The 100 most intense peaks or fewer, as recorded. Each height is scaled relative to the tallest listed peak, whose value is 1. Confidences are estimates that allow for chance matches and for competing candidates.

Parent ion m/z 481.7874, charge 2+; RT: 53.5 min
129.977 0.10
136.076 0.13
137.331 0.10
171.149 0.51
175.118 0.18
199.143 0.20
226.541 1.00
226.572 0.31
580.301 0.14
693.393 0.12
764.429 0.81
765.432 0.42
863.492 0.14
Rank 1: VVALYLER [99%]
Modifications: none; Chemical formula: C45H75N11O12; Calculated mass: 961.5597 Da; Bond coverage: 5 of 7; Measured neutral mass: 961.560 Da; Order not fixed by the main ion series: Y5-E7
Peaks accounted for:
  136.076 immonium Y
  171.149 a2
  175.118 y1
  199.143 b2
  580.301 y4
  693.393 y5
  764.429 y6
  765.432 y6 13C
  863.492 y7

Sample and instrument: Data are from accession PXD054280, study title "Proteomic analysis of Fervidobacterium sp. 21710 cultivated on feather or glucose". Proteins extracted by bead-beating, short SDS-PAGE migration, single band excised, cysteines alkylated, trypsin digestion; peptides analysed on Orbitrap Exploris 480 in data-dependent mode; spectral counting. Sample conditions: organism: Fervidobacterium sp; strain: DSM 21710; genome: CP126500. Proteins were cut into peptides with trypsin. Instrument | Orbitrap Exploris 480.